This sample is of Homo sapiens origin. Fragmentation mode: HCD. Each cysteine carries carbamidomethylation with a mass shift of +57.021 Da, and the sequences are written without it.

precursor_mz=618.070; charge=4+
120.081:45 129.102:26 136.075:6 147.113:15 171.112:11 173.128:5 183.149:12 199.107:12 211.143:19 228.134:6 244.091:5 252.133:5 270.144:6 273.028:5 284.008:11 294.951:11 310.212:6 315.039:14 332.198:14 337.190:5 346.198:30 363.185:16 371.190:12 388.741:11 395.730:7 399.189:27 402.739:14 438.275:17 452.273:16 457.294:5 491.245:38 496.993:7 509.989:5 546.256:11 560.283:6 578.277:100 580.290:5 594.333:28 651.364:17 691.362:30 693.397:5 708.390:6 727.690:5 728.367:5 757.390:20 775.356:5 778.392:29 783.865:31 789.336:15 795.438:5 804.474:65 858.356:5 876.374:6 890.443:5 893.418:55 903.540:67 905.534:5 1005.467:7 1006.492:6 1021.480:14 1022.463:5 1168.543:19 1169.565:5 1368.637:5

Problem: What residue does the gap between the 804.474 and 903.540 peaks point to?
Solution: The interval measures 99.066 and matches valine (V), residue mass 99.068.

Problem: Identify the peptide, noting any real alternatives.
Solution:
#1 KHGGTIPIVPTAEFQDSISGASEK: 0.99

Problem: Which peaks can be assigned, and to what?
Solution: {"147.113": "y(1)", "363.185": "y(3)", "491.245": "y(5)", "578.277": "y(6)", "691.362": "y(7)", "778.392": "y(8)", "893.418": "y(9)", "1021.480": "y(10)", "1168.543": "y(11)", "1368.637": "y(13)", "783.865": "y(15)++", "594.333": "b(6)", "346.198": "b(7)++", "804.474": "b(8)", "402.739": "b(8)++", "903.540": "b(9)", "452.273": "b(9)++", "651.364": "b(13)++", "129.102": "y(1)-H2O", "775.356": "y(15)-NH3++", "337.190": "b(7)-H2O++", "171.112": "int PT-CO", "183.149": "int IP-CO", "199.107": "int PT", "211.143": "int IP", "244.091": "int QD", "252.133": "int PTA-H2O", "270.144": "int PTA", "310.212": "int PIV", "399.189": "int PTAE", "546.256": "int PTAEF", "120.081": "imm(F)"}

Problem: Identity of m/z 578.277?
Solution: The signal at m/z 578.277 is annotated y(6): the last 6 residues (SGASEK), charge 1+.